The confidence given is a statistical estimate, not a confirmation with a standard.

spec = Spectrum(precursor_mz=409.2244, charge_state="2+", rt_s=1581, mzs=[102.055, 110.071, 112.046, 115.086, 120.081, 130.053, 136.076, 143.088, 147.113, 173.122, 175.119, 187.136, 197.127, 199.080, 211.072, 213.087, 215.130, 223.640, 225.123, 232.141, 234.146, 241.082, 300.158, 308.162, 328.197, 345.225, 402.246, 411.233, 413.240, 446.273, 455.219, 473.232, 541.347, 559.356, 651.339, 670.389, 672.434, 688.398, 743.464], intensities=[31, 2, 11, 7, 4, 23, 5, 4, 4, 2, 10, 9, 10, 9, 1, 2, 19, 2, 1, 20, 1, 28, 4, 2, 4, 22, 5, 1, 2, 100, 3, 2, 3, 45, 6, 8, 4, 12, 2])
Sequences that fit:
1. EELTLGR [high]
Mods: none
Elemental formula: C34H60N10O13
Error: +0.1 ppm
Explained intensity: 67%
Stretches of unproven order: none
Annotated peaks:
102.06 a1
175.12 y1
223.64 y4^2+
232.14 y2
241.08 b2-H2O
328.20 y3-NH3
345.23 y3
446.27 y4
455.22 b4-H2O
541.35 y5-H2O
559.36 y5
670.39 y6-H2O
688.40 y6

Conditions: The enzyme used for digestion was trypsin.